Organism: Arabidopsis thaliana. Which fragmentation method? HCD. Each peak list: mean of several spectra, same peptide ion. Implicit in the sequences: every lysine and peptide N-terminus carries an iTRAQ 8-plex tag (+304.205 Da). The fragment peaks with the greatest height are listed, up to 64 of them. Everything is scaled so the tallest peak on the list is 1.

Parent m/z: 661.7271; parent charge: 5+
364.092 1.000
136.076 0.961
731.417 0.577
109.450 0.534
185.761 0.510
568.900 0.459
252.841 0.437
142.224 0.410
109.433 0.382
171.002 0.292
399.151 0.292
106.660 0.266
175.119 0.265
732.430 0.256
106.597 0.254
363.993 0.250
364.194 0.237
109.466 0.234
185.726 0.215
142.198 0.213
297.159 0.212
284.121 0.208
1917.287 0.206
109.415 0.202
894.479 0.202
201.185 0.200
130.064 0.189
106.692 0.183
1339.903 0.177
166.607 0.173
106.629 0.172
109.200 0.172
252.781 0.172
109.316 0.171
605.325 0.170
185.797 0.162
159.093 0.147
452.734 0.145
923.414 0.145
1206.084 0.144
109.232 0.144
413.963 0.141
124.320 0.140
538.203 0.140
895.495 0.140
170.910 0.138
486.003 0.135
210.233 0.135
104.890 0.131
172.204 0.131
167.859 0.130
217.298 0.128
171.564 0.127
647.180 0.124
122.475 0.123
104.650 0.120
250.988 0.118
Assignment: WNYDGSSTGQAPGEDSEVILYPQAIFR, 0.60 / other, 0.40
Matched peaks:
136.076	immonium Y
159.093	immonium W
175.119	y1
605.325	b2
731.417	y6
732.430	y6 iso1
894.479	y7
895.495	y7 iso1
923.414	b5-NH3